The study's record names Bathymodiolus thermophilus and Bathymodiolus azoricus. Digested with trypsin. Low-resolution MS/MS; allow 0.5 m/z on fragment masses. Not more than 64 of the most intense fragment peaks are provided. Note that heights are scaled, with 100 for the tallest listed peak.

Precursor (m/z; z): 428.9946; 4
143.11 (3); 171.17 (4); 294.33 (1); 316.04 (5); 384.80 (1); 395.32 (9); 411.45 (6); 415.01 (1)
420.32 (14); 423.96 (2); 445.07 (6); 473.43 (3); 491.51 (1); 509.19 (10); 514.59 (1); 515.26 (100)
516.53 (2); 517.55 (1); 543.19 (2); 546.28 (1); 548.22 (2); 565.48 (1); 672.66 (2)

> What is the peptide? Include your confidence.
AVAKDPDAVTDILTKR
Estimated confidence: high, 99%

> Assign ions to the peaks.
423.96 = y7(2+), 473.43 = y8(2+), 515.26 = y14(3+), 171.17 = b2, 143.11 = a2, 509.19 = y9(2+) or y14-H2O(3+)

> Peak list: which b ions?
b2.

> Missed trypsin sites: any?
Yes, 2; the enzyme did not cut after K4 and K15.

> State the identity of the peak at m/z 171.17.
m/z 171.17 represents b2, namely the first 2 residues (AV), charge 1+.